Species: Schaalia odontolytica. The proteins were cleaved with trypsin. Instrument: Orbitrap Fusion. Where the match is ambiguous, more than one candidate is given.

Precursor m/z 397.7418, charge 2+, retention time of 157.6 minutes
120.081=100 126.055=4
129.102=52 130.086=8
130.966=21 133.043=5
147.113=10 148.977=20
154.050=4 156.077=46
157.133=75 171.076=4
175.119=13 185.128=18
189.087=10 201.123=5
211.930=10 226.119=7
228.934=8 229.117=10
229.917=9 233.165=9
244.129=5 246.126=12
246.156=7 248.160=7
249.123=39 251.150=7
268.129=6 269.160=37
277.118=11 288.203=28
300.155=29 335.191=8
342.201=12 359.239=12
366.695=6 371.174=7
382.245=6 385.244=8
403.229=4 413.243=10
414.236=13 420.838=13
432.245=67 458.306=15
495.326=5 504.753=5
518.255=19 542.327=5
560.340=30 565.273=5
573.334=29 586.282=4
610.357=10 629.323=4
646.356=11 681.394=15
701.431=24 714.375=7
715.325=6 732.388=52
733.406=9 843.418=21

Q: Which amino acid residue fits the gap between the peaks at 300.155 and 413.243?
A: Gap: 113.088 | Match: leucine or isoleucine (L/I) | Residue mass: 113.084

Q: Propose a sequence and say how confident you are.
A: IADLILH
Probability correct: 99%

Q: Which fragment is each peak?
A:
a2	157.133
y1	156.077
y2	269.160
b3	300.155
b2	185.128
y6	681.394
int. DLI	342.201
y5	610.357
b4	413.243
a4	385.244
y2-H2O	251.150
y3	382.245
y4	495.326

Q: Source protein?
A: Chromosome partitioning protein ParB (APY09_02605, A0A0V8RZB6), residues 422 to 428 (other genes whose proteins hold it: 1).

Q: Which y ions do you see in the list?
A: y1, y2, y3, y4, y5 and y6.